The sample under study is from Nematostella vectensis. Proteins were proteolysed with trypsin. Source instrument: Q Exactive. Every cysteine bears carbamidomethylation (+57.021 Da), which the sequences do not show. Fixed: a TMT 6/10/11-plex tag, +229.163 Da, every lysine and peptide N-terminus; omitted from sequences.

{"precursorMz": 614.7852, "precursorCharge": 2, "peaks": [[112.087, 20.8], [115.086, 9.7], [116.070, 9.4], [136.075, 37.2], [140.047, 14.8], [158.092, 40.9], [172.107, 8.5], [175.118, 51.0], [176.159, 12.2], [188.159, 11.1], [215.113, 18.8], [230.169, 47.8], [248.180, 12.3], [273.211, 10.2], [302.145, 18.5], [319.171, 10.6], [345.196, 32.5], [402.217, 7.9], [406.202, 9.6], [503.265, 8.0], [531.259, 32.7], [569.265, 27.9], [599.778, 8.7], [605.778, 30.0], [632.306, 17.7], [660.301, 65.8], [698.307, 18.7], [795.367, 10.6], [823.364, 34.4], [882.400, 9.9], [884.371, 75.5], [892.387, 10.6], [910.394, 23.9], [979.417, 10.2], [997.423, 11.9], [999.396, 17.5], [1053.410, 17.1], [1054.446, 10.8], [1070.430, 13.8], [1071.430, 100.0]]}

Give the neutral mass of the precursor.
Computed: 1227.556 Da. Method: (m/z − 1.00728) × 2.

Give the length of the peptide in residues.
9 residues long.

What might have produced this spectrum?
DGEEYSSGR 99%

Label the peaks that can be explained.
175.12  y1 +R
319.17  y3 +SG
406.20  y4 +S
569.27  y5 +Y
698.31  y6 +E
884.37  y8 +GE
345.20  b1 +D
402.22  b2 +G
531.26  b3 +E
660.30  b4 +E
823.36  b5 +Y
910.39  b6 +S
997.42  b7 +S
1054.45  b8 +G
158.09  y1-NH3
215.11  y2-NH3
302.15  y3-NH3
892.39  b6-H2O
979.42  b7-H2O
503.27  a3
632.31  a4
795.37  a5
882.40  a6
605.78  p-H2O^2
112.09  imm(R-NH3)
136.08  imm(Y)
230.17  cleaved tag

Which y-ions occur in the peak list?
y1, y3, y4, y5, y6 and y8.

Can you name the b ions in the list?
b1, b2, b3, b4, b5, b6, b7 and b8.

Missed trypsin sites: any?
It has none.